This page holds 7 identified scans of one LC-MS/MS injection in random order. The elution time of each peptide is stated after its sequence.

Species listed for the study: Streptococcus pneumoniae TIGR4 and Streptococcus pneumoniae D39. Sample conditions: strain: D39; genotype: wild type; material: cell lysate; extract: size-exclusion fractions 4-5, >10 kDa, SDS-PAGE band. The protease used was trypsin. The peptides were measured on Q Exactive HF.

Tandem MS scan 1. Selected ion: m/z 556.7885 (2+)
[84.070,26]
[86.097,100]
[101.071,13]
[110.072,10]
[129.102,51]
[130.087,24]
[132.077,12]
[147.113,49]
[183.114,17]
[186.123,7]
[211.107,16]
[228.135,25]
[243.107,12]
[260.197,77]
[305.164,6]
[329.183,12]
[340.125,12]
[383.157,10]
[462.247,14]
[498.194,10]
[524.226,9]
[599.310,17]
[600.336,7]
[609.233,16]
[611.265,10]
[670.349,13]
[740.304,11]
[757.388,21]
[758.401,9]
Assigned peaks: 147.113 is y1+, 260.197 is y2+, 462.247 is y4+, 599.310 is y5+, 670.349 is y6+, 757.388 is y7+, 228.135 is b2+, 129.102 is y1-H2O+, 130.087 is y1-NH3+, 211.107 is b2-NH3+, 243.107 is internal-NQ, 340.125 is internal-HSD, 86.097 is immonium L/I, 101.071 is immonium Q, 110.072 is immonium H
First choice: INQSAHSDIK
Conf.: secure
Recorded at 16.6 min

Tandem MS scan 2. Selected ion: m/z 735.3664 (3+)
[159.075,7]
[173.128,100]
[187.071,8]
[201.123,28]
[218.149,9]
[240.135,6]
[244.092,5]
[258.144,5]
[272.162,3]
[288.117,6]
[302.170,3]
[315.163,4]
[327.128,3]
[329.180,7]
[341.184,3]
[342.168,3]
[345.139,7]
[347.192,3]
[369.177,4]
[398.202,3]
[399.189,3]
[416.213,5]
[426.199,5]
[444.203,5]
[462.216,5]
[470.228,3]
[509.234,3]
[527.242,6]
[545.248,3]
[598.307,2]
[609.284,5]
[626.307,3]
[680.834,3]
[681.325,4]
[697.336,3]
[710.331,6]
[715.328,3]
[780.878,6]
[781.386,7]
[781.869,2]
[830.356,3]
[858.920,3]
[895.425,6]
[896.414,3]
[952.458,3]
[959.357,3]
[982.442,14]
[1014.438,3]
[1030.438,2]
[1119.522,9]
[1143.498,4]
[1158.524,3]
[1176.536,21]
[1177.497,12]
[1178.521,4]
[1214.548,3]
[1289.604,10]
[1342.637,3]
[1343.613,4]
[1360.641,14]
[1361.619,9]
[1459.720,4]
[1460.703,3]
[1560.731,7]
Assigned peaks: 218.149 is y2+, 347.192 is y3+, 462.216 is y4+, 609.284 is y5+, 710.331 is y6+, 781.386 is y7+, 895.425 is y8+, 982.442 is y9+, 1119.522 is y10+, 1176.536 is y11+, 1289.604 is y12+, 1360.641 is y13+, 680.834 is y13++, 1459.720 is y14+, 780.878 is y15++, 858.920 is y17++, 201.123 is b2+, 302.170 is b3+, 545.248 is b6+, 329.180 is y3-H2O+, 444.203 is y4-H2O+, 1158.524 is y11-H2O+, 1342.637 is y13-H2O+, 1343.613 is y13-NH3+, 341.184 is b4-H2O+, 470.228 is b5-H2O+, 527.242 is b6-H2O+, 626.307 is b7-H2O+, 173.128 is a2+, 159.075 is internal-TG, 187.071 is internal-GE, 240.135 is internal-VTG-H2O, 244.092 is internal-GEG, 258.144 is internal-VTG, 288.117 is internal-TGE, 345.139 is internal-TGEG
First choice: TVTGEGVTVALGHSNATFDEAK
Conf.: secure
Recorded at 62.8 min

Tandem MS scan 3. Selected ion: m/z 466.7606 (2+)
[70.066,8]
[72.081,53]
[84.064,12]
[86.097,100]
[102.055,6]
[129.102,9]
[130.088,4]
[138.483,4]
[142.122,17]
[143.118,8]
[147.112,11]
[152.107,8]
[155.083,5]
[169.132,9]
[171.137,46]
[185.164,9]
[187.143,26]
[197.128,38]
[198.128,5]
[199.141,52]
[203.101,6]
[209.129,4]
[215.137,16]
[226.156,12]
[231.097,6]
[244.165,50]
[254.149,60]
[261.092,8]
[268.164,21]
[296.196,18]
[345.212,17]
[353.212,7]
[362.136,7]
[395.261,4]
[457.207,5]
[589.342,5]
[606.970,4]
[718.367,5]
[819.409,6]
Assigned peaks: 147.112 is y1+, 244.165 is y2+, 345.212 is y3+, 589.342 is y5+, 718.367 is y6+, 215.137 is b2+, 129.102 is y1-H2O+, 130.088 is y1-NH3+, 226.156 is y2-H2O+, 197.128 is b2-H2O+, 457.207 is b4-H2O+, 187.143 is a2+, 203.101 is internal-TE-CO, 231.097 is internal-TE, 261.092 is internal-EM, 362.136 is internal-TEM, 70.066 is immonium P, 86.097 is immonium L/I, 102.055 is immonium E
First choice: LTEMITPK
Conf.: secure
Recorded at 49.3 min

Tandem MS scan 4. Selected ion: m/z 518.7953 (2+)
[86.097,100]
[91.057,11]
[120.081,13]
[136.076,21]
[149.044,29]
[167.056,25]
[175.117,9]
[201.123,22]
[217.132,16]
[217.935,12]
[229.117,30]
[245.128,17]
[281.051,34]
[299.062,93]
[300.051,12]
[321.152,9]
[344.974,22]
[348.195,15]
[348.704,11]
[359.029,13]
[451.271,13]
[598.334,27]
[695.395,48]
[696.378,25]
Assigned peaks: 175.117 is y1+, 451.271 is y3+, 598.334 is y4+, 695.395 is y5+, 348.195 is y5++, 229.117 is b2+, 321.152 is y2-NH3+, 201.123 is a2+, 217.132 is internal-PF-CO, 245.128 is internal-PF, 86.097 is immonium L/I, 120.081 is immonium F, 136.076 is immonium Y
First choice: LDLPFIYR
Conf.: secure
Recorded at 77.2 min

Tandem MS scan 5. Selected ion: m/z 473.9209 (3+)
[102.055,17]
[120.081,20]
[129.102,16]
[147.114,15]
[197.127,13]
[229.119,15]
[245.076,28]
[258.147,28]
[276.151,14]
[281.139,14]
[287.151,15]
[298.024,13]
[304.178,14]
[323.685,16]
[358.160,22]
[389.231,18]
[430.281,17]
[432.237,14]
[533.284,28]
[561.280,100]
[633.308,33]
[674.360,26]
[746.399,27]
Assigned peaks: 147.114 is y1+, 276.151 is y2+, 633.308 is y5+, 746.399 is y6+, 304.178 is b2+, 432.237 is b3+, 561.280 is b4+, 281.139 is b4++, 674.360 is b5+, 129.102 is y1-H2O+, 258.147 is y2-H2O+, 287.151 is b2-NH3+, 533.284 is a4+, 229.119 is internal-LD, 245.076 is internal-DE, 358.160 is internal-LDE, 102.055 is immonium E, 120.081 is immonium F
First choice: FRQEILDEIEK
Conf.: secure
Recorded at 62.7 min

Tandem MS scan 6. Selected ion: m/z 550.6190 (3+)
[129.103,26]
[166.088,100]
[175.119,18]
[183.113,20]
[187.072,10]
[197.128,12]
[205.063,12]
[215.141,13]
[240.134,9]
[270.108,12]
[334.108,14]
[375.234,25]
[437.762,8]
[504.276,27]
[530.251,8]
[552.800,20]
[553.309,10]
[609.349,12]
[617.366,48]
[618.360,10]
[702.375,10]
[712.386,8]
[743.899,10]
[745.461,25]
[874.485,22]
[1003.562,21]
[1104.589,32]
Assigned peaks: 175.119 is y1+, 375.234 is y3+, 504.276 is y4+, 617.366 is y5+, 745.461 is y6+, 874.485 is y7+, 437.762 is y7++, 1003.562 is y8+, 1104.589 is y9+, 552.800 is y9++, 609.349 is y10++, 702.375 is y12++, 183.113 is b2-CH4SO+, 240.134 is b3-CH4SO+, 187.072 is internal-GE, 197.128 is internal-IT-H2O, 205.063 is internal-M(ox)G, 215.141 is internal-IT, 334.108 is internal-M(ox)GE
First choice: VM(ox)GEITEEKLETVR
Conf.: secure
Recorded at 54.1 min

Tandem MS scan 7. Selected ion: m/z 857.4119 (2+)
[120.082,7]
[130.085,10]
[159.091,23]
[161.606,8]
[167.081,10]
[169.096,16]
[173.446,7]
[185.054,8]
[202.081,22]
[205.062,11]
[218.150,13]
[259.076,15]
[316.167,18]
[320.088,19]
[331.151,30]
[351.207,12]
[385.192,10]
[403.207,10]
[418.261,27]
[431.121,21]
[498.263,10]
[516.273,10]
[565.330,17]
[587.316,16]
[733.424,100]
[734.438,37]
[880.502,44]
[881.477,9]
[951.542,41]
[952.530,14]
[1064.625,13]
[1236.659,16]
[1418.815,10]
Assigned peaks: 218.150 is y2+, 418.261 is y4+, 565.330 is y5+, 733.424 is y7+, 880.502 is y8+, 951.542 is y9+, 1064.625 is y10+, 1236.659 is y12+, 202.081 is b2+, 130.085 is y1-NH3+, 185.054 is b2-NH3+, 169.096 is internal-PA, 316.167 is internal-AFP, 320.088 is internal-M(ox)GD, 587.316 is internal-PAFSLA, 120.082 is immonium F
First choice: NSEM(ox)GDIAFPAFSLAK
Conf.: secure
Recorded at 76.8 min